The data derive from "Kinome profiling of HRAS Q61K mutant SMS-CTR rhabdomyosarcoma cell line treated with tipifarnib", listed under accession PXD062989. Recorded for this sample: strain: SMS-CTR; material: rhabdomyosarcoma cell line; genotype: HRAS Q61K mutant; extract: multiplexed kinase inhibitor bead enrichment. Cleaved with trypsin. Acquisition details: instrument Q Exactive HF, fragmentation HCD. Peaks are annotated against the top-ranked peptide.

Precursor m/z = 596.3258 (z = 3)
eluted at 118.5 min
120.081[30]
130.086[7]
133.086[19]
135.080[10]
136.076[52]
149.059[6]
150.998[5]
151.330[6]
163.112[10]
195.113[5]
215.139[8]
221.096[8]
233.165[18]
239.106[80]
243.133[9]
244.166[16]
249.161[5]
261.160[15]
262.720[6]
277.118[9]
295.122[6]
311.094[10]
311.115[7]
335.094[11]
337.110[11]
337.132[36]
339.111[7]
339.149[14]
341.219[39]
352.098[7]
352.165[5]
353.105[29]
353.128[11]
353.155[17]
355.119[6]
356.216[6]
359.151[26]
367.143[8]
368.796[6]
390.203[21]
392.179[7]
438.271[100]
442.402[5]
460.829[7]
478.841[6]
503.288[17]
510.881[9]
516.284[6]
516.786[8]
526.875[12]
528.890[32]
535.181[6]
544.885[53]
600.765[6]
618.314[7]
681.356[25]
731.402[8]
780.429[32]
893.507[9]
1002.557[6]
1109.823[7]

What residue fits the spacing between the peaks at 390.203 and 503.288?
gap=113.085; residue=leucine or isoleucine (L/I); residue mass=113.084

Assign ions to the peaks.
120.081 → F immonium
130.086 → y1-NH3
136.076 → Y immonium
233.165 → a2
244.166 → y2
261.160 → b2
341.219 → y3
356.216 → int(ELL)
390.203 → b3
392.179 → int(LDY)
438.271 → y4
503.288 → b4
681.356 → y6
731.402 → b6
780.429 → y7
893.507 → y8

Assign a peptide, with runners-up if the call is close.
1. IFELLDYIVNEPPPK, 0.99

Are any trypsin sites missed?
No.

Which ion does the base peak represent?
m/z 438.271 represents y4, namely the last 4 residues (PPPK), charge 1+.

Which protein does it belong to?
Dual specificity mitogen-activated protein kinase kinase 1 (MAP2K1, Q02750), residues 310 to 324 (shared; other genes: 1).

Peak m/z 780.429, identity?
Ion: y7. m/z: 780.429. Corresponds to the last 7 residues (VNEPPPK), charge 1+.